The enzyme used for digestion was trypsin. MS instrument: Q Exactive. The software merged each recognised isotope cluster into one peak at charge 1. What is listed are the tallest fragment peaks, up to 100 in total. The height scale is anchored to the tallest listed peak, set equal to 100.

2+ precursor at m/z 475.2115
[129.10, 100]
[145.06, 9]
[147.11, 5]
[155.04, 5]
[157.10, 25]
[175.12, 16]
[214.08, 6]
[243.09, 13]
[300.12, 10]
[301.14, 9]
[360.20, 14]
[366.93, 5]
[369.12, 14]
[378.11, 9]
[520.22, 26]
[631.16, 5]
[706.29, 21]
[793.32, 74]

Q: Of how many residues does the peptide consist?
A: The peptide is 9 residues long.

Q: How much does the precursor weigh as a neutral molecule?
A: The m/z less the proton mass (1.00728), all multiplied by 2, is 948.408 Da.

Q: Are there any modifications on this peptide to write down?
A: Yes. Modification list: carbamidomethylation on C6.

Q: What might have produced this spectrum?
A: GVSGEC(+57.02)GQR, probability 99%

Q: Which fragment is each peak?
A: y1 (175.12), y3 (360.20), y4 (520.22), y6 (706.29), y7 (793.32), b2 (157.10), a2 (129.10), int. SG (145.06)